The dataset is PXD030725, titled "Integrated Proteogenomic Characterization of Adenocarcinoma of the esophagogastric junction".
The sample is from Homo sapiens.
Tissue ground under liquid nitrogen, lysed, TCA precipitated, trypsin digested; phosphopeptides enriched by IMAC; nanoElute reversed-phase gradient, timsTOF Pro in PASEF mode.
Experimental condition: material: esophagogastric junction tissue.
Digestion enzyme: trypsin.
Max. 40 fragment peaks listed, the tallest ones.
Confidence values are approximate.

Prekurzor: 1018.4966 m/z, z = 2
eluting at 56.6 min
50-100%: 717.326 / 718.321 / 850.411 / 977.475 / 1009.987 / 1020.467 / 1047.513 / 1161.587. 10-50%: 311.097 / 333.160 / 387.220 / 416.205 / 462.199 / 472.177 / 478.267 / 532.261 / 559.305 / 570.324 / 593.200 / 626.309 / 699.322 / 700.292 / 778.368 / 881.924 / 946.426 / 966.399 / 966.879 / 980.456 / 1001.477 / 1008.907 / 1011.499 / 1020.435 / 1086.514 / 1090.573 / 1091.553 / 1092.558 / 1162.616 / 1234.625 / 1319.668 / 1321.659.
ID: C(cam)LSENISAAIQANGEMVTK
Conf.: good
Modified residues: carbamidomethylation on C1
Precursor error: +3.5 ppm
Matched intensity: 37%
Bond coverage: 7 of 18
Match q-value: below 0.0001
From protein: Exportin-1 (XPO1, O14980)
Taxon: Homo sapiens
Precursor neutral mass: 2034.979 Da
Fragment annotation: 333.160 is a3 | 472.177 is b4-H2O | 478.267 is y4 | 699.322 is b6-H2O | 700.292 is b6-NH3 | 717.326 is b6 | 778.368 is y7 | 881.924 is y17^2+ | 946.426 is b9 | 977.475 is y9 | 1009.987 is prec-NH3^2+ | 1090.573 is y10 | 1161.587 is y11 | 1319.668 is y13